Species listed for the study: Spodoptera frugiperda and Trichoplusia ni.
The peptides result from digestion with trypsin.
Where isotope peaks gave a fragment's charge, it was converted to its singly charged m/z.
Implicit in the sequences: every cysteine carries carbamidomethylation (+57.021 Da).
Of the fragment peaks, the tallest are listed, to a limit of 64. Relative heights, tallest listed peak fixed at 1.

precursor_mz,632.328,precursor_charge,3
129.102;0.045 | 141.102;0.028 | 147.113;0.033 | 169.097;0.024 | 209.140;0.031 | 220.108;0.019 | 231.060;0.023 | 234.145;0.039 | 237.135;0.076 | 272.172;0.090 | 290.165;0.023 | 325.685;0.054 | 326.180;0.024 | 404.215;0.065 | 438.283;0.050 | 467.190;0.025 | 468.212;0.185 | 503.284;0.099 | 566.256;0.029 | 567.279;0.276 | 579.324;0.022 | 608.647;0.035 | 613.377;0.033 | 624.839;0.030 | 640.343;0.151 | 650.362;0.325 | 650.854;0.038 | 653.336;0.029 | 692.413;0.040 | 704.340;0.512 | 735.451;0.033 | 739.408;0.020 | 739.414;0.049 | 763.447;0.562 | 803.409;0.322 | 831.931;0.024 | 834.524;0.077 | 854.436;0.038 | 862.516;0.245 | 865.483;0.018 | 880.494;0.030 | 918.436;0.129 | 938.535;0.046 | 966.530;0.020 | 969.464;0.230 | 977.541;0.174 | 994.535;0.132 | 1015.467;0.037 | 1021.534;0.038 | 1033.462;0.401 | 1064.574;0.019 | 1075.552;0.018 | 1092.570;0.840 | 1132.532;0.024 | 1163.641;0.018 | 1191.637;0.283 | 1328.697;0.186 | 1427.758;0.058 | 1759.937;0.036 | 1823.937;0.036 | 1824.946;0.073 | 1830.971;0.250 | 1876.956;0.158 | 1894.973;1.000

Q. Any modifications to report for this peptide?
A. Yes. Modification list: deamidation on N9 and oxidation on M15.

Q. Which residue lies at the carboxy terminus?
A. K, that is, lysine.

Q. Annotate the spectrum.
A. 147.113: y1 +K | 234.145: y2 +S | 468.212: y4 +SM(ox) | 567.279: y5 +V | 704.340: y6 +H | 803.409: y7 +V | 918.436: y8 +D | 1033.462: y9 +N(deam) | 1132.532: y10 +V | 1823.937: y16 | 608.647: y16 3+ | 169.097: b2 +AP | 438.283: b4 +IR | 650.362: b6 +PD | 325.685: b6 2+ | 763.447: b7 +L | 862.516: b8 +V | 977.541: b9 +N(deam) | 1092.570: b10 +D | 1191.637: b11 +V | 1328.697: b12 +H | 1427.758: b13 +V | 129.102: y1-H2O | 404.215: y4-CH4SO | 503.284: y5-CH4SO | 640.343: y6-CH4SO | 739.408: y7-CH4SO | 854.436: y8-CH4SO | 969.464: y9-CH4SO | 1759.937: y16-CH4SO | 1075.552: b10-NH3 | 141.102: a2 | 735.451: a7 | 834.524: a8 | 1064.574: a10 | 1163.641: a11 | 1894.973: precursor | 209.140: int(VH-CO) | 231.060: int(N(deam)D) | 237.135: int(VH) | 467.190: int(N(deam)DVH) | 579.324: int(PIRPD) | 692.413: int(PIRPDL) | 1824.946: y16 isotope

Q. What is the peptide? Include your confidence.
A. APIRPDLVN(deam)DVHVSM(ox)SK, probability 99%